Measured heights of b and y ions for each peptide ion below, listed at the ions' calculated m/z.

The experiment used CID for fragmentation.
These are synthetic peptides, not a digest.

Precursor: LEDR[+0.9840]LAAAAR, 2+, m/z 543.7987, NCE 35
175.119   140 (y1)
230.137   40 (y5++)
243.134   260 (b2)
246.156   340 (y2)
286.679   20 (y6++)
317.193   510 (y3)
358.161   150 (b3)
365.222   20 (y7++)
385.706   40 (b7++)
388.230   810 (y4)
421.224   90 (b8++)
422.735   230 (y8++)
456.743   120 (b9++)
459.267   1000 (y5)
487.257   160 (y9++)
515.246   330 (b4)
572.352   800 (y6)
628.330   250 (b5)
699.367   210 (b6)
729.437   140 (y7)
770.404   100 (b7)
841.441   200 (b8)
844.464   710 (y8)
912.479   180 (b9)
973.506   20 (y9)

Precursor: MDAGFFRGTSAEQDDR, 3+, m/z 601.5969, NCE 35
175.119   10 (y1)
247.075   110 (b2)
290.146   70 (y2)
318.112   60 (b3)
375.133   20 (b4)
405.173   30 (y3)
410.675   20 (y7++)
413.189   10 (b7++)
492.224   20 (b9++)
522.202   40 (b5)
533.231   70 (y4)
535.740   20 (b10++)
567.760   40 (y10++)
571.258   30 (b11++)
635.780   40 (b12++)
641.295   350 (y11++)
662.274   60 (y5)
699.809   10 (b13++)
714.829   200 (y12++)
733.311   40 (y6)
743.339   360 (y13++)
757.322   80 (b14++)
778.858   1000 (y14++)
814.836   30 (b15++)
820.343   60 (y7)
836.372   530 (y15++)
978.412   10 (y9)
983.440   20 (b9)

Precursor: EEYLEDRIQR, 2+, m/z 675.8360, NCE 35
259.092   60 (b2)
303.178   30 (y2)
344.198   190 (y5++)
408.720   10 (y6++)
416.262   210 (y3)
422.156   90 (b3)
465.262   20 (y7++)
468.209   110 (b7++)
535.240   40 (b4)
546.793   1000 (y8++)
572.363   660 (y4)
588.780   30 (b9++)
611.315   540 (y9++)
664.282   50 (b5)
687.390   60 (y5)
779.309   130 (b6)
816.432   50 (y6)
929.516   40 (y7)
935.411   80 (b7)
1048.495   50 (b8)
1092.580   20 (y8)
1176.553   280 (b9)
1221.622   20 (y9)

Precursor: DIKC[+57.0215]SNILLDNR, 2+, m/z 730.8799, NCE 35
289.162   410 (y2)
357.213   20 (b3)
372.224   10 (y6++)
404.189   140 (y3)
416.205   30 (b7++)
472.762   20 (y8++)
517.244   340 (b4)
552.777   20 (y9++)
586.803   50 (b10++)
604.276   30 (b5)
616.824   840 (y10++)
630.357   420 (y5)
643.824   30 (b11++)
673.366   1000 (y11++)
718.319   100 (b6)
743.441   120 (y6)
831.403   130 (b7)
857.484   130 (y7)
944.487   690 (b8)
1057.571   180 (b9)
1104.547   870 (y9)
1172.598   550 (b10)
1232.642   70 (y10)
1286.641   30 (b11)

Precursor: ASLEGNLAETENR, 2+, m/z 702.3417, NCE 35
272.160   50 (b3)
289.162   60 (y2)
360.170   20 (y6++)
401.203   90 (b4)
418.204   90 (y3)
458.225   40 (b5)
473.733   40 (y8++)
502.244   10 (y9++)
519.252   370 (y4)
566.765   120 (y10++)
572.267   210 (b6)
623.307   260 (y11++)
648.295   360 (y5)
666.823   260 (y12++)
685.352   1000 (b7)
719.332   530 (y6)
756.389   30 (b8)
832.416   120 (y7)
885.431   140 (b9)
946.459   90 (y8)
986.479   80 (b10)
1003.480   210 (y9)
1115.521   30 (b11)
1132.523   50 (y10)
1229.564   20 (b12)

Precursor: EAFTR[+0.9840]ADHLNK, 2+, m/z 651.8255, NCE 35
201.087   30 (b2)
261.156   170 (y2)
303.648   20 (b5++)
348.155   60 (b3)
374.240   130 (y3)
427.728   20 (y7++)
449.203   90 (b4)
478.251   110 (y8++)
511.299   390 (y4)
521.751   50 (b9++)
551.786   460 (y9++)
578.773   50 (b10++)
587.304   50 (y10++)
606.288   40 (b5)
626.326   370 (y5)
677.325   10 (b6)
697.363   1000 (y6)
792.352   70 (b7)
854.448   140 (y7)
929.411   80 (b8)
955.496   170 (y8)
1042.495   150 (b9)
1102.564   40 (y9)
1156.538   140 (b10)

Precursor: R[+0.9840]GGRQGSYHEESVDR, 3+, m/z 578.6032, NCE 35
175.119   220 (y1)
290.146   40 (y2)
389.214   70 (y3)
428.236   40 (b4)
436.199   740 (y7++)
476.246   360 (y4)
500.739   380 (b9++)
517.731   90 (y8++)
556.295   180 (b5)
561.247   90 (y9++)
589.757   60 (y10++)
605.289   610 (y5)
613.316   60 (b6)
629.782   320 (b11++)
653.787   130 (y11++)
673.298   120 (b12++)
700.349   180 (b7)
722.832   50 (b13++)
731.837   20 (y12++)
734.332   1000 (y6)
760.348   40 (y13++)
780.345   910 (b14++)
788.859   30 (y14++)
863.412   440 (b8)
871.390   290 (y7)
1000.471   50 (b9)
1034.454   40 (y8)
1121.486   20 (y9)
1129.513   10 (b10)
1178.507   30 (y10)

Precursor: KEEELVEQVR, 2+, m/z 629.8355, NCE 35
258.145   100 (b2)
274.187   90 (y2)
315.161   20 (b5++)
364.695   20 (b6++)
372.224   40 (y6++)
387.187   100 (b3)
402.246   320 (y3)
429.216   30 (b7++)
436.745   20 (y7++)
493.245   50 (b8++)
501.267   150 (y8++)
516.230   150 (b4)
531.289   710 (y4)
542.780   70 (b9++)
565.788   70 (y9++)
728.383   420 (b6)
743.441   630 (y6)
857.425   110 (b7)
872.484   510 (y7)
1001.526   1000 (y8)
1084.552   120 (b9)
1130.569   990 (y9)

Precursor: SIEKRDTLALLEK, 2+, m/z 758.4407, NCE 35
276.155   70 (y2)
330.166   30 (b3)
389.239   190 (y3)
394.250   20 (y7++)
415.722   20 (b7++)
451.763   20 (y8++)
458.261   30 (b4)
472.264   20 (b8++)
502.324   170 (y4)
507.783   90 (b9++)
529.814   60 (y9++)
564.325   350 (b10++)
573.361   180 (y5)
593.861   1000 (y10++)
614.362   150 (b5)
620.867   310 (b11++)
658.383   250 (y11++)
685.388   930 (b12++)
714.925   200 (y12++)
729.389   790 (b6)
787.492   220 (y7)
830.437   100 (b7)
902.519   190 (y8)
943.521   210 (b8)
1014.558   340 (b9)
1058.620   80 (y9)
1127.642   580 (b10)
1186.715   30 (y10)
1240.726   600 (b11)
1315.758   30 (y11)
1369.769   260 (b12)

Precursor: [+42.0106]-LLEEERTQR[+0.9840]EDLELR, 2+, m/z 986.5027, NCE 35
288.203   210 (y2)
398.229   60 (b3)
417.246   50 (y3)
457.235   40 (b7++)
521.264   20 (b8++)
527.271   50 (b4)
530.330   1000 (y4)
580.799   40 (y9++)
645.357   510 (y5)
656.314   60 (b5)
658.849   90 (y10++)
664.328   30 (b10++)
721.842   20 (b11++)
723.371   160 (y11++)
774.399   700 (y6)
778.384   40 (b12++)
787.892   80 (y12++)
812.415   150 (b6)
842.905   150 (b13++)
852.413   40 (y13++)
899.447   130 (b14++)
908.955   160 (y14++)
913.463   140 (b7)
931.484   210 (y7)
1041.521   100 (b8)
1059.543   30 (y8)
1160.591   70 (y9)
1198.606   50 (b9)
1316.692   20 (y10)
1327.649   80 (b10)
1442.676   410 (b11)
1445.734   20 (y11)
1555.760   50 (b12)
1574.777   20 (y12)
1684.802   150 (b13)
1797.886   50 (b14)

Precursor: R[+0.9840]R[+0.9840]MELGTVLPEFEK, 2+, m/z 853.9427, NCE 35
276.155   10 (y2)
315.178   20 (b2)
423.224   50 (y3)
446.218   20 (b3)
552.266   20 (y4)
575.261   30 (b4)
631.337   40 (y11++)
649.319   1000 (y5)
688.345   40 (b5)
696.858   10 (y12++)
745.366   20 (b6)
762.403   590 (y6)
775.400   110 (y13++)
861.472   100 (y7)
945.482   70 (b8)
962.519   130 (y8)
1019.541   580 (y9)
1058.566   120 (b9)
1132.625   220 (y10)
1261.667   150 (y11)
1284.662   10 (b11)
1392.708   240 (y12)
1560.773   20 (b13)